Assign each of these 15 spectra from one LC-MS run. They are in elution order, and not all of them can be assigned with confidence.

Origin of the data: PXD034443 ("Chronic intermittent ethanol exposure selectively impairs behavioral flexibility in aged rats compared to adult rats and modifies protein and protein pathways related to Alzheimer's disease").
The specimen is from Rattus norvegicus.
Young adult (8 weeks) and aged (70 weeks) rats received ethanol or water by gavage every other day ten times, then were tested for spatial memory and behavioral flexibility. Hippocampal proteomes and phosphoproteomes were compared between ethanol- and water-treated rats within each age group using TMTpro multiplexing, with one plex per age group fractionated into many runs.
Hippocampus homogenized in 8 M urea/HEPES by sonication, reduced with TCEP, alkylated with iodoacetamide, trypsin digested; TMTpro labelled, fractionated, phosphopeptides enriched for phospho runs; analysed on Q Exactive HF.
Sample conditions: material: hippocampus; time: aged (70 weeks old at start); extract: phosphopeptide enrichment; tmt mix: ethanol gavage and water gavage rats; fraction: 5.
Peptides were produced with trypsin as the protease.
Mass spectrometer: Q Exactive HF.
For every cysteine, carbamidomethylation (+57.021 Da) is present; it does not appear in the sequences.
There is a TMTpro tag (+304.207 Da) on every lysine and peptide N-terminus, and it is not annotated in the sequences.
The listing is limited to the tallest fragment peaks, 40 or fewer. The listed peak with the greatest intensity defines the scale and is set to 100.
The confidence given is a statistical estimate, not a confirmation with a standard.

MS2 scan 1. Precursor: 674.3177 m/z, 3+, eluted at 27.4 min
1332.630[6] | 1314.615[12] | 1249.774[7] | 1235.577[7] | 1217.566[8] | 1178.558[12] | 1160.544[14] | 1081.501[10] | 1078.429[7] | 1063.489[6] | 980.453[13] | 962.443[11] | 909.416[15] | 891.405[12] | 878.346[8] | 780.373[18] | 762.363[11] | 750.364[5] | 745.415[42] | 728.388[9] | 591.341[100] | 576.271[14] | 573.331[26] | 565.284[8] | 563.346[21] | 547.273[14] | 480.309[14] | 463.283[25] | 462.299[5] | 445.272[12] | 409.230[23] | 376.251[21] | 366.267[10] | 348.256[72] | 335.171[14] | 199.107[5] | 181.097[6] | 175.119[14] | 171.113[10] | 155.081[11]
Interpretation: ASQPGPTAESQSS[Phospho]PHR (confidence 85%); or ASQPGPTAESQS[Phospho]SPHR (confidence 10%)
Modifications: phosphorylation on S13
Formula: C74[13C]7H131N24[15N]2O32P
Explained intensity: 76%
Source protein: Erythrocyte membrane protein band 4.1-like 2 (Epb41l2, A0A0G2K162)
Species: Rattus norvegicus
Measured neutral mass: 2019.931 Da
Annotation, assuming the first:
- 175.119: y(1)
- 409.230: y(3)
- 878.346: y(7)
- 1078.429: y(9)
- 376.251: b(1)
- 463.283: b(2)
- 591.341: b(3)
- 745.415: b(5)
- 565.284: y(5)-H3PO4
- 780.373: y(7)-H3PO4
- 909.416: y(8)-H3PO4
- 980.453: y(9)-H3PO4
- 1081.501: y(10)-H3PO4
- 1178.558: y(11)-H3PO4
- 1235.577: y(12)-H3PO4
- 1332.630: y(13)-H3PO4
- 445.272: b(2)-H2O
- 573.331: b(3)-H2O
- 728.388: b(5)-NH3
- 348.256: a(1)
- 563.346: a(3)
- 155.081: internal-PG
- 171.113: internal-PT-CO
- 181.097: internal-PT-H2O
- 199.107: internal-PT

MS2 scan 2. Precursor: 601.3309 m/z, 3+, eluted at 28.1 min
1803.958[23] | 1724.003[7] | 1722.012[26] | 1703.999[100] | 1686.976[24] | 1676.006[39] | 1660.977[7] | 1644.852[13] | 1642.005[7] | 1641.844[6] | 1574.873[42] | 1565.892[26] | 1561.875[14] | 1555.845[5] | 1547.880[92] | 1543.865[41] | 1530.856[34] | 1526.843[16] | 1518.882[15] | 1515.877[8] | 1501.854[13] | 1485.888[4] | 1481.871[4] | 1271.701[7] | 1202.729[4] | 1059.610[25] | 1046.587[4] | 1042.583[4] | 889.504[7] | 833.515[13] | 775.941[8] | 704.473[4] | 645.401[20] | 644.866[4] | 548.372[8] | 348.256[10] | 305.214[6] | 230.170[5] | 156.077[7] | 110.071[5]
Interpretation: TRT[Phospho]PEERPK (confidence 60%); or T[Phospho]RTPEERPK (confidence 30%)
Source protein: Amyloid-beta A4 precursor protein-binding family A member 2 (Apba2, O35431)
Species: Rattus norvegicus
Measured neutral mass: 1800.971 Da
Annotation, assuming the first:
- 548.372: y(2)
- 704.473: y(3)
- 833.515: y(4)
- 1059.610: y(6)
- 1042.583: y(6)-NH3
- 645.401: b(3)-H3PO4
- 305.214: cleaved tag

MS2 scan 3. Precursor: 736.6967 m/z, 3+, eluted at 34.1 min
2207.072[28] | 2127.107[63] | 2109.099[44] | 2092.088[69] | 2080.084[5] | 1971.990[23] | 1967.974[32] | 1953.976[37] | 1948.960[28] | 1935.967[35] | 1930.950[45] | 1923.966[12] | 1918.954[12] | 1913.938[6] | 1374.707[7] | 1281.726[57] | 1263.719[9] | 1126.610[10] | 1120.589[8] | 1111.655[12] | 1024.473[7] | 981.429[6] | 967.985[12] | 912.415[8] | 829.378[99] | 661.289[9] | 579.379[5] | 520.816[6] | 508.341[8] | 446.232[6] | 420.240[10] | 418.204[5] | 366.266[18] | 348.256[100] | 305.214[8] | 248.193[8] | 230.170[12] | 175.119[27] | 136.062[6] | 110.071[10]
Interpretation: DKTSAST[Phospho]PAGGEQDR (confidence 85%); or DKTSAS[Phospho]TPAGGEQDR (confidence 10%)
Modifications: phosphorylation on T7
Formula: C75[13C]14H149N22[15N]4O36P
Explained intensity: 26%
Measured neutral mass: 2207.068 Da
Annotation, assuming the first:
- 175.119: y(1)
- 418.204: y(3)
- 661.289: y(6)
- 829.378: y(8)
- 420.240: b(1)
- 520.816: b(4)²⁺
- 1111.655: b(5)
- 912.415: y(9)-H3PO4
- 1281.726: b(7)-H3PO4
- 305.214: cleaved tag

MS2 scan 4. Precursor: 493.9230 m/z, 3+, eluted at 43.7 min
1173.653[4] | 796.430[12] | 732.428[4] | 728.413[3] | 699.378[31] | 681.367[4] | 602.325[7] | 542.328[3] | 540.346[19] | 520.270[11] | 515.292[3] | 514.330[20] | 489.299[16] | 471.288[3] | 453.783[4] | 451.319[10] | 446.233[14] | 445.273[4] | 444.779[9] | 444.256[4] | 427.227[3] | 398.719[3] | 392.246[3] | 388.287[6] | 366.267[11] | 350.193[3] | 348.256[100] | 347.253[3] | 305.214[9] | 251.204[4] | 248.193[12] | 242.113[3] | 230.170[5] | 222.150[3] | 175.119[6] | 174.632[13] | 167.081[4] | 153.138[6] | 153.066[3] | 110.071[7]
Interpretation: TT[Phospho]PPPSAPTAR (confidence 80%); or T[Phospho]TPPPSAPTAR (confidence 20%)
Source protein: Rho GTPase-activating protein 21 (Arhgap21, A0A8I6GDA1)
Species: Rattus norvegicus
Measured neutral mass: 1478.747 Da
Annotation, assuming the first:
- 175.119: y(1)
- 444.256: y(4)
- 515.292: y(5)
- 602.325: y(6)
- 699.378: y(7)
- 350.193: y(7)²⁺
- 796.430: y(8)
- 398.719: y(8)²⁺
- 427.227: y(4)-NH3
- 681.367: y(7)-H2O
- 489.299: b(2)-H3PO4
- 305.214: cleaved tag

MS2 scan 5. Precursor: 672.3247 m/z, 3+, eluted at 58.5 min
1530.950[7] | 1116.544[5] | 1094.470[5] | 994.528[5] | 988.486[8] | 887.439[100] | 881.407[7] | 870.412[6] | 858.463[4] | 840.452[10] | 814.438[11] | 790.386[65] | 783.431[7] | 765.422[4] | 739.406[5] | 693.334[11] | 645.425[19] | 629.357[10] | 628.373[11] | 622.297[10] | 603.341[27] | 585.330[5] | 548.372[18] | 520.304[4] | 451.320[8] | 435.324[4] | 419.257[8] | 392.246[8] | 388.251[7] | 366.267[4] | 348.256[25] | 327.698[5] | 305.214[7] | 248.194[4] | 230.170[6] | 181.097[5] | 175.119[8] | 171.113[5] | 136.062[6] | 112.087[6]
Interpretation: NTT[Phospho]PTGATPPAGMASTR (confidence 95%)
Modifications: phosphorylation on T3
Formula: C74[13C]7H137N22[15N]2O31PS
Explained intensity: 58%
Source protein: Microtubule-associated protein 4 (Map4, Q5M7W5)
Species: Rattus norvegicus
Measured neutral mass: 2013.952 Da
Annotation:
- 175.119: y(1)
- 622.297: y(6)
- 693.334: y(7)
- 790.386: y(8)
- 887.439: y(9)
- 988.486: y(10)
- 1116.544: y(12)
- 419.257: b(1)
- 520.304: b(2)
- 870.412: y(9)-NH3
- 603.341: b(3)-H3PO4
- 881.407: b(5)-H2O
- 858.463: b(6)-H3PO4
- 112.087: imm(R-NH3)
- 305.214: cleaved tag

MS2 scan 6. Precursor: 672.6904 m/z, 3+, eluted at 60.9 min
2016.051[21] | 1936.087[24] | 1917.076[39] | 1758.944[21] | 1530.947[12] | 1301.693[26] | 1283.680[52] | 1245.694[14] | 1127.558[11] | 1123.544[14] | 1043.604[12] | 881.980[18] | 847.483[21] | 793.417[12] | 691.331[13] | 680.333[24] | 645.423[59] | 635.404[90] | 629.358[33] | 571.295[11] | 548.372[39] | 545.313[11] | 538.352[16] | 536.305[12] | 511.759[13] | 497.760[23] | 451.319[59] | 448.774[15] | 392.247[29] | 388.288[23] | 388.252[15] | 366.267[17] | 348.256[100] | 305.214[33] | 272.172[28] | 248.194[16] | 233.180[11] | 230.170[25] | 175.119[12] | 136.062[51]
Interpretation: SRS[Phospho]HGIFPDPSK (confidence 95%)
Modifications: phosphorylation on S3
Formula: C74[13C]14H141N20[15N]4O27P
Explained intensity: 34%
Source protein: Protein piccolo (Pclo, Q9JKS6)
Species: Rattus norvegicus
Measured neutral mass: 2015.049 Da
Annotation:
- 451.319: y(1)
- 538.352: y(2)
- 635.404: y(3)
- 847.483: y(5)
- 392.247: b(1)
- 511.759: b(6)²⁺
- 691.331: b(9)²⁺
- 545.313: y(7)-H2O²⁺
- 536.305: b(7)-H3PO4²⁺
- 1283.680: b(9)-H3PO4
- 2016.051: p
- 305.214: cleaved tag

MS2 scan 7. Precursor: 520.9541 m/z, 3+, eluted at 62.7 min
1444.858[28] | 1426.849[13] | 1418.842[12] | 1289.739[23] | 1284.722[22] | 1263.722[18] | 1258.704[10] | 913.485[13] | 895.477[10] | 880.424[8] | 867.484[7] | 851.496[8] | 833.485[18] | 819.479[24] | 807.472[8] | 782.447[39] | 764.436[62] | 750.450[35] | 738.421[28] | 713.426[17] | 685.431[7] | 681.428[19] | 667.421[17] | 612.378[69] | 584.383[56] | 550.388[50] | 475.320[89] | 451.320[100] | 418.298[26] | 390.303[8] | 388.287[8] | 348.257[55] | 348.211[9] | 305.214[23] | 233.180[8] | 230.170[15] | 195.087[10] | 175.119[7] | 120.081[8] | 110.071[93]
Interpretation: IGHTS[Phospho]MVK (confidence 98%)
Modifications: phosphorylation on S5
Formula: C53[13C]14H116N13[15N]4O20PS
Explained intensity: 63%
Source protein: Ankyrin 1 (Ank1, A0A8I5ZJ94)
Species: Rattus norvegicus
Measured neutral mass: 1559.840 Da
Annotation:
- 451.320: y(1)
- 550.388: y(2)
- 681.428: y(3)
- 418.298: b(1)
- 475.320: b(2)
- 612.378: b(3)
- 713.426: b(4)
- 880.424: b(5)
- 750.450: y(4)-H3PO4
- 851.496: y(5)-H3PO4
- 348.211: b(4)-H2O²⁺
- 782.447: b(5)-H3PO4
- 913.485: b(6)-H3PO4
- 390.303: a(1)
- 584.383: a(3)
- 685.431: a(4)
- 195.087: internal-GH
- 110.071: imm(H)
- 305.214: cleaved tag

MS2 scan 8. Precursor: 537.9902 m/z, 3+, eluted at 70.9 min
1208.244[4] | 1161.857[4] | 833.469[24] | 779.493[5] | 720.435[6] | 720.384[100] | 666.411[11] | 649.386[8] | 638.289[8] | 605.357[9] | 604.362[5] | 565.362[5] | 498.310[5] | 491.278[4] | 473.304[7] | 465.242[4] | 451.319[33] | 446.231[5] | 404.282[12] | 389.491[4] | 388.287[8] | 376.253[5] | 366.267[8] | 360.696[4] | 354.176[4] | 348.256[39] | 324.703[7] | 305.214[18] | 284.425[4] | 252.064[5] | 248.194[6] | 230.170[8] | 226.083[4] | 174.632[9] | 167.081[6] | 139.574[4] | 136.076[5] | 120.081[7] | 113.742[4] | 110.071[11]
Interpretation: VSNDIIQSK (confidence 99%)
Modifications: only the fixed ones
Formula: C58[13C]14H124N14[15N]4O22
Explained intensity: 55%
Source protein: Neural cell adhesion molecule 2 (Ncam2, Q6RKB3)
Species: Rattus norvegicus
Measured neutral mass: 1610.949 Da
Annotation:
- 451.319: y(1)
- 666.411: y(3)
- 779.493: y(4)
- 404.282: b(1)
- 605.357: b(3)
- 720.384: b(4)
- 833.469: b(5)
- 649.386: y(3)-NH3
- 324.703: y(3)-H2O²⁺
- 473.304: b(2)-H2O
- 305.214: cleaved tag

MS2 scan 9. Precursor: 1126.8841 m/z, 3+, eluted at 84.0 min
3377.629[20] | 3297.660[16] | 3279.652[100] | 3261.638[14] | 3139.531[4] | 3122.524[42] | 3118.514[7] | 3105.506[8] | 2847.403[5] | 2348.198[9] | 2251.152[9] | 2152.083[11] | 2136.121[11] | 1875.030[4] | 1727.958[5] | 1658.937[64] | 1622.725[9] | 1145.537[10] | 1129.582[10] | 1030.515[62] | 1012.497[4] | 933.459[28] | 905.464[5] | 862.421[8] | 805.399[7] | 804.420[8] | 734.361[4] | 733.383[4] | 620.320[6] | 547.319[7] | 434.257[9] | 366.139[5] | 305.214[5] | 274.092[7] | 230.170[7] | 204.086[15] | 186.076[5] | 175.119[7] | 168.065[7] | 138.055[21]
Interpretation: EGEGGAGAPDSSSFS[Phospho]PKVPEAGESLATR (confidence 95%)
Modifications: phosphorylation on S15
Formula: C128[13C]14H227N34[15N]4O54P
Explained intensity: 53%
Measured neutral mass: 3377.630 Da
Annotation:
- 175.119: y(1)
- 547.319: y(5)
- 733.383: y(7)
- 804.420: y(8)
- 1129.582: y(11)
- 1658.937: y(13)
- 434.257: b(1)
- 620.320: b(3)
- 734.361: b(5)
- 805.399: b(6)
- 862.421: b(7)
- 933.459: b(8)
- 1030.515: b(9)
- 1145.537: b(10)
- 1727.958: y(14)-H3PO4
- 1875.030: y(15)-H3PO4
- 2136.121: y(18)-H3PO4
- 2847.403: y(27)-H3PO4
- 1012.497: b(9)-H2O
- 1622.725: b(15)-H3PO4
- 2152.083: b(17)-H3PO4
- 2251.152: b(18)-H3PO4
- 2348.198: b(19)-H3PO4
- 905.464: a(8)
- 305.214: cleaved tag

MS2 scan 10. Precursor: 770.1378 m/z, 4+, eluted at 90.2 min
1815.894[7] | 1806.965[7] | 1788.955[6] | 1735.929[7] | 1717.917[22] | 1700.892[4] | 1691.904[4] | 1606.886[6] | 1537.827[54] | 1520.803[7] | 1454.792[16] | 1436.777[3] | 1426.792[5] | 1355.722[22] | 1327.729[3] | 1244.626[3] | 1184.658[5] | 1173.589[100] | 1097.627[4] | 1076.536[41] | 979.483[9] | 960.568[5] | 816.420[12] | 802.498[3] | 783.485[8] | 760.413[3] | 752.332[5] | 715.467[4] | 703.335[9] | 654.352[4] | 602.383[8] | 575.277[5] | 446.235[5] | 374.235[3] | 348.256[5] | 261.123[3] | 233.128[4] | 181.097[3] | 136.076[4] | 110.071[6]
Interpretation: SPLLSASHSGNVT[Phospho]PTAPPYLQESSPR (confidence 90%); or SPLLSASHSGNVTPT[Phospho]APPYLQESSPR (confidence 10%)
Modifications: phosphorylation on T13
Formula: C125[13C]7H211N34[15N]2O46P
Explained intensity: 82%
Measured neutral mass: 3076.522 Da
Annotation, assuming the first:
- 446.235: y(4)
- 575.277: y(5)
- 703.335: y(6)
- 816.420: y(7)
- 979.483: y(8)
- 1076.536: y(9)
- 1173.589: y(10)
- 1244.626: y(11)
- 602.383: b(3)
- 715.467: b(4)
- 802.498: b(5)
- 960.568: b(7)
- 1097.627: b(8)
- 1184.658: b(9)
- 1355.722: b(11)
- 1454.792: b(12)
- 1436.777: b(12)-H2O
- 1537.827: b(13)-H3PO4
- 1735.929: b(15)-H3PO4
- 1815.894: b(15)-H2O
- 1806.965: b(16)-H3PO4
- 1327.729: a(11)
- 1426.792: a(12)
- 233.128: internal-PY-CO
- 261.123: internal-PY
- 110.071: imm(H)
- 136.076: imm(Y)

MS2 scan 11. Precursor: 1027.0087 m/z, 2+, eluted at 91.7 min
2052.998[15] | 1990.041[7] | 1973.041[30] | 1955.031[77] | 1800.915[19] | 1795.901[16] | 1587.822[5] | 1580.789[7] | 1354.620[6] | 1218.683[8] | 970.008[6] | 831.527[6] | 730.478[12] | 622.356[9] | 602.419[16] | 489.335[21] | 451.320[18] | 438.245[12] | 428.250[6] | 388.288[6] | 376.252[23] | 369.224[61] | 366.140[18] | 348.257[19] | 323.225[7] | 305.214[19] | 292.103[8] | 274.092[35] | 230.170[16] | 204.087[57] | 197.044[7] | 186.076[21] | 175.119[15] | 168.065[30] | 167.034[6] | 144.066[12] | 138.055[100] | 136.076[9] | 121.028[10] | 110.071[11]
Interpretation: ALIQTCLNSPDS[Phospho]PPR (confidence 98%)
Modifications: phosphorylation on S12
Formula: C78[13C]7H143N22[15N]2O30PS
Explained intensity: 29%
Source protein: Serum response factor (Srf, A6JIQ4)
Species: Rattus norvegicus
Measured neutral mass: 2052.003 Da
Annotation:
- 175.119: y(1)
- 369.224: y(3)
- 376.252: b(1)
- 489.335: b(2)
- 602.419: b(3)
- 730.478: b(4)
- 831.527: b(5)
- 1218.683: b(8)
- 438.245: y(4)-H3PO4
- 348.257: a(1)
- 2052.998: p
- 305.214: cleaved tag

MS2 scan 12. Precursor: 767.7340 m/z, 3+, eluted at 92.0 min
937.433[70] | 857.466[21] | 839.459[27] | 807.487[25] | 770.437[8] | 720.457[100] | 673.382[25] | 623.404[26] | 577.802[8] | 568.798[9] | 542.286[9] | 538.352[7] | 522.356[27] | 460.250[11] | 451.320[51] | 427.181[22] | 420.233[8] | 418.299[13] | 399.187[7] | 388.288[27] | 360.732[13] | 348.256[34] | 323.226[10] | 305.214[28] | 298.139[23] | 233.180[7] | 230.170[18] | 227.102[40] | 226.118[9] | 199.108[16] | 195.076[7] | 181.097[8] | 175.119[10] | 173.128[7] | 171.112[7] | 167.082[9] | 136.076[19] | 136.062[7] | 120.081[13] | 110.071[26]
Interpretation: LEGS[Phospho]PSPEAELSPTAK (confidence 95%)
Modifications: phosphorylation on S4
Formula: C85[13C]14H164N19[15N]4O36P
Explained intensity: 64%
Source protein: KIAA0232 homolog (Kiaa0232, A0A8I6A9Y3)
Species: Rattus norvegicus
Measured neutral mass: 2300.180 Da
Annotation:
- 451.320: y(1)
- 522.356: y(2)
- 623.404: y(3)
- 720.457: y(4)
- 360.732: y(4)²⁺
- 807.487: y(5)
- 418.299: b(1)
- 673.382: b(4)-H3PO4
- 770.437: b(5)-H3PO4
- 857.466: b(6)-H3PO4
- 937.433: b(6)-H2O
- 171.112: internal-PT-CO
- 181.097: internal-PT-H2O
- 199.108: internal-PT
- 227.102: internal-PE
- 298.139: internal-PEA
- 427.181: internal-PEAE
- 305.214: cleaved tag

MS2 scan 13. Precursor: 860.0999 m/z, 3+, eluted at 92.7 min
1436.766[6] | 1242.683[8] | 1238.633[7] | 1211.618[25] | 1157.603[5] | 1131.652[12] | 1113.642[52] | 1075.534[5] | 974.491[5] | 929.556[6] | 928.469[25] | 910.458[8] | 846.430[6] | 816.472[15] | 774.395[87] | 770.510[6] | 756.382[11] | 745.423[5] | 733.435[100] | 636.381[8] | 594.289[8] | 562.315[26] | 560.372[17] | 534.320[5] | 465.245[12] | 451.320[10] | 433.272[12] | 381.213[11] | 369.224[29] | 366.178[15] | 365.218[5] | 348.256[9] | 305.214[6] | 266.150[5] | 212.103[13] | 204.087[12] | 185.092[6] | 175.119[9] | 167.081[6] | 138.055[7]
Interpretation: QEPDPGPNVEPSIT[Phospho]PPAVPPR (confidence 98%)
Modifications: phosphorylation on T14
Formula: C105[13C]7H178N27[15N]2O38P
Explained intensity: 81%
Measured neutral mass: 2577.278 Da
Annotation:
- 175.119: y(1)
- 369.224: y(3)
- 636.381: y(6)
- 733.435: y(7)
- 1211.618: y(11)
- 433.272: b(1)
- 562.315: b(2)
- 774.395: b(4)
- 928.469: b(6)
- 1238.633: b(9)
- 816.472: y(8)-H3PO4
- 929.556: y(9)-H3PO4
- 1113.642: y(11)-H3PO4
- 1242.683: y(12)-H3PO4
- 756.382: b(4)-H2O
- 910.458: b(6)-H2O
- 534.320: a(2)
- 167.081: internal-PS-H2O
- 185.092: internal-PS
- 212.103: internal-PN
- 266.150: internal-PPA
- 365.218: internal-PPAV
- 366.178: internal-PGPN
- 465.245: internal-PGPNV
- 594.289: internal-PGPNVE
- 305.214: cleaved tag

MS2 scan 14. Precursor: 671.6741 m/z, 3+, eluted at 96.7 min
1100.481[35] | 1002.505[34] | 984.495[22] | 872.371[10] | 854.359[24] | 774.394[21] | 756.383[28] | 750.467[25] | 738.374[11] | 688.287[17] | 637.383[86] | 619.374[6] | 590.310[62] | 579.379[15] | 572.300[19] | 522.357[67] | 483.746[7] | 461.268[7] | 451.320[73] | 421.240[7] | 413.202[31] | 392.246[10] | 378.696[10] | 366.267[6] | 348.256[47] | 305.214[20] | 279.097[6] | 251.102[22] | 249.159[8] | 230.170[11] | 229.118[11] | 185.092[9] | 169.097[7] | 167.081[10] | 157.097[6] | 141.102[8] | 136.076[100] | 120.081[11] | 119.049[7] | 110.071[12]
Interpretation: SS[Phospho]EPSIDYLDAK (confidence 98%)
Modifications: phosphorylation on S2
Formula: C73[13C]14H140N15[15N]4O32P
Explained intensity: 75%
Source protein: Rho GTPase-activating protein 20 (Arhgap20, Q6REY9)
Species: Rattus norvegicus
Measured neutral mass: 2012.000 Da
Annotation:
- 451.320: y(1)
- 522.357: y(2)
- 637.383: y(3)
- 750.467: y(4)
- 392.246: b(1)
- 688.287: b(3)
- 872.371: b(5)
- 1100.481: b(7)
- 619.374: y(3)-H2O
- 461.268: b(2)-H3PO4
- 590.310: b(3)-H3PO4
- 774.394: b(5)-H3PO4
- 854.359: b(5)-H2O
- 1002.505: b(7)-H3PO4
- 157.097: internal-PS-CO
- 167.081: internal-PS-H2O
- 185.092: internal-PS
- 229.118: internal-ID
- 251.102: internal-DY-CO
- 279.097: internal-DY
- 413.202: internal-PSID
- 136.076: imm(Y)
- 305.214: cleaved tag

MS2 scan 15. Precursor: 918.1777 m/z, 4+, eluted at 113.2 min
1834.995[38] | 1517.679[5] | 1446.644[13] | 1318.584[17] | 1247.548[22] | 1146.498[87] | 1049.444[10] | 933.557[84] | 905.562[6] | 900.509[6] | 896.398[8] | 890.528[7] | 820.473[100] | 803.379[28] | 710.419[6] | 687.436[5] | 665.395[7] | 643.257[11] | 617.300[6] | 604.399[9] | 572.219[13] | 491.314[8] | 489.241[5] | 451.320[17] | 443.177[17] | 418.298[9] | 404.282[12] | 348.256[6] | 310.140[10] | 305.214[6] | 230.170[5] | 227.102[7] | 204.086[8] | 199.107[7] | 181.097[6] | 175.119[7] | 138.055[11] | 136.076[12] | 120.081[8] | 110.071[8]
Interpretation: VSLTDIPTEDEALGT[Phospho]PEAGAATPMDWQEQGR (confidence 75%); or VSLTDIPT[Phospho]EDEALGTPEAGAATPMDWQEQGR (confidence 25%)
Source protein: Striated muscle-specific serine/threonine-protein kinase (Speg, Q63638)
Species: Rattus norvegicus
Measured neutral mass: 3668.682 Da
Annotation, assuming the first:
- 175.119: y(1)
- 489.241: y(4)
- 617.300: y(5)
- 803.379: y(6)
- 1049.444: y(8)
- 1146.498: y(9)
- 1247.548: y(10)
- 1318.584: y(11)
- 1446.644: y(13)
- 1517.679: y(14)
- 404.282: b(1)
- 491.314: b(2)
- 604.399: b(3)
- 820.473: b(5)
- 933.557: b(6)
- 687.436: b(4)-H2O
- 905.562: a(6)
- 181.097: internal-PT-H2O
- 199.107: internal-PT
- 227.102: internal-PE
- 443.177: internal-PTED
- 572.219: internal-PTEDE
- 643.257: internal-PTEDEA
- 305.214: cleaved tag